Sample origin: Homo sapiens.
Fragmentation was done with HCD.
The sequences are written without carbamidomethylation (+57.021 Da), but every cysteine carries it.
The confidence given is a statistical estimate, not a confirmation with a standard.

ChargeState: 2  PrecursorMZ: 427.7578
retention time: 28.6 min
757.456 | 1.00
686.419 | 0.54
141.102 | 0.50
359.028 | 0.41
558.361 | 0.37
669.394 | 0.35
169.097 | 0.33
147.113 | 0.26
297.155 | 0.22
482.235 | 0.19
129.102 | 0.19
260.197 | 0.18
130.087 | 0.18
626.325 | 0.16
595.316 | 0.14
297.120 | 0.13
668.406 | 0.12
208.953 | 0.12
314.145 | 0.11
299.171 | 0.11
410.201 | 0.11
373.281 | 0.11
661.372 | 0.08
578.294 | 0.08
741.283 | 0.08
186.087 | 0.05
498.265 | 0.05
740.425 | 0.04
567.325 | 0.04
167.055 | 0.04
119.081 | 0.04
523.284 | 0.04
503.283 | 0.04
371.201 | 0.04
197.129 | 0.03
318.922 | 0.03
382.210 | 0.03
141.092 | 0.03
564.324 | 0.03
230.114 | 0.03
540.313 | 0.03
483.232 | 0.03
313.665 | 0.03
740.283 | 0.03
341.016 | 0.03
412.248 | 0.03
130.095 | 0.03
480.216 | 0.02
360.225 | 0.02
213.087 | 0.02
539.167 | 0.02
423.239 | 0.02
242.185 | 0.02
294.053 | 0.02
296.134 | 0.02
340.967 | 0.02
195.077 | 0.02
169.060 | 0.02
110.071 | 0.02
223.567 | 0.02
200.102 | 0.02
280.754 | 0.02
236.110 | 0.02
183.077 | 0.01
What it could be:
1. PAQGQLLK, probability 0.99
Formula: C38H67N11O11 | Calculated monoisotopic mass: 853.5022 Da | Explained intensity: 70% | Cleavages seen: 6 of 7 | Protein match: Glycerol-3-phosphate dehydrogenase [NAD(+)], cytoplasmic (GPD1, P21695) | Residues: 171-178 | Taxon: Homo sapiens
Identified fragments:
757.456 | 1.00 = y7
686.419 | 0.54 = y6
141.102 | 0.50 = a2
359.028 | 0.41 = none
558.361 | 0.37 = y5
669.394 | 0.35 = y6-NH3
169.097 | 0.33 = b2
147.113 | 0.26 = y1
297.155 | 0.22 = b3
482.235 | 0.19 = b5
129.102 | 0.19 = y1-H2O
260.197 | 0.18 = y2
130.087 | 0.18 = y1-NH3
626.325 | 0.16 = none
595.316 | 0.14 = b6
297.120 | 0.13 = none
668.406 | 0.12 = none
208.953 | 0.12 = none
314.145 | 0.11 = int. QGQ
299.171 | 0.11 = int. GQL
410.201 | 0.11 = none
373.281 | 0.11 = y3
661.372 | 0.08 = none
578.294 | 0.08 = b6-NH3
741.283 | 0.08 = none
186.087 | 0.05 = int. QG
498.265 | 0.05 = none
740.425 | 0.04 = y7-NH3
567.325 | 0.04 = a6
167.055 | 0.04 = none
119.081 | 0.04 = none
523.284 | 0.04 = none
503.283 | 0.04 = none
371.201 | 0.04 = none
197.129 | 0.03 = none
318.922 | 0.03 = none
382.210 | 0.03 = none
141.092 | 0.03 = none
564.324 | 0.03 = none
230.114 | 0.03 = none
540.313 | 0.03 = none
483.232 | 0.03 = none
313.665 | 0.03 = none
740.283 | 0.03 = none
341.016 | 0.03 = none
412.248 | 0.03 = none
130.095 | 0.03 = none
480.216 | 0.02 = none
360.225 | 0.02 = none
213.087 | 0.02 = none
539.167 | 0.02 = none
423.239 | 0.02 = none
242.185 | 0.02 = y2-H2O
294.053 | 0.02 = none
296.134 | 0.02 = none
340.967 | 0.02 = none
195.077 | 0.02 = none
169.060 | 0.02 = none
110.071 | 0.02 = none
223.567 | 0.02 = none
200.102 | 0.02 = int. AQ
280.754 | 0.02 = none
236.110 | 0.02 = none
183.077 | 0.01 = none